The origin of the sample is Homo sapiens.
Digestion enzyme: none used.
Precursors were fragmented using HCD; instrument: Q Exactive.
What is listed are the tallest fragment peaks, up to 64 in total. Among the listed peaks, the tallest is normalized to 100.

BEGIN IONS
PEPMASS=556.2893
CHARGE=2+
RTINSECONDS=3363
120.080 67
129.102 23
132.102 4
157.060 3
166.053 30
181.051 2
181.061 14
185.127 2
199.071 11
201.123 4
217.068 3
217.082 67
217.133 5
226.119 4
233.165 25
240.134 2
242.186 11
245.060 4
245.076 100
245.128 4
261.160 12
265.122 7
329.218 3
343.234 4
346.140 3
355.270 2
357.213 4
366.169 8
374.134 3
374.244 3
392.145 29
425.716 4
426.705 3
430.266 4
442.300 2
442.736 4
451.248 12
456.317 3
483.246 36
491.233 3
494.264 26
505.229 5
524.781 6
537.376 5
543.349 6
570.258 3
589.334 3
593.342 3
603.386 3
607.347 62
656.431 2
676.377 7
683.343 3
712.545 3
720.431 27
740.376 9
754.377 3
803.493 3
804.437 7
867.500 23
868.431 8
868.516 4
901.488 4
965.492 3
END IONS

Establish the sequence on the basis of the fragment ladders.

Charge 2+ and m/z 556.2893 put the neutral mass of the precursor at 1110.564 Da.

y ions read from the C-terminal end; the starting point is water plus a proton (19.018):
y1 166.053: +147.035 = M(+15.99)
y2 265.122: +99.069 = V
y3 366.169: +101.047 = T
y4 494.264: +128.095 = K
y5 607.347: +113.083 = L/I
y6 720.431: +113.084 = L/I
y7 867.500: +147.069 = F
What is left from the last y ion to MH+: 244.07 = tentatively D + E, or M(+15.99) + P, order unknown

For the b series, read from the N-terminus and start from a proton (1.007):
b2 245.076: +244.069 = tentatively D + E, or M(+15.99) + P, order unknown
b3 392.145: +147.069 = F
b4 505.229: +113.084 = L/I

Sequence with mass gaps: {244.069}FLLKTVM[+15.9949]. Leu and Ile weigh the same, so both are written L.

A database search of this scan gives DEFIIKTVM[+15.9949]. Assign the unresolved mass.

DE accounts for the 244.069 gap (calc. 244.070).
Its calculated mass is 1110.563 Da, and the precursor gives 1110.564.

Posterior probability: 99%
Peak labels: 166.053 = y1 | 265.122 = y2 | 366.169 = y3 | 494.264 = y4 | 607.347 = y5 | 720.431 = y6 | 867.500 = y7 | 245.076 = b2 | 392.145 = b3 | 505.229 = b4 | 201.123 = y2-CH4SO | 430.266 = y4-CH4SO | 543.349 = y5-CH4SO | 589.334 = y5-H2O | 656.431 = y6-CH4SO | 374.134 = b3-H2O | 217.082 = a2 | 233.165 = int(FI-CO) | 242.186 = int(IK) | 261.160 = int(FI) | 329.218 = int(KTV) | 343.234 = int(IKT) | 355.270 = int(IIK) | 374.244 = int(FII) | 442.300 = int(IKTV) | 456.317 = int(IIKT) | 120.080 = imm. F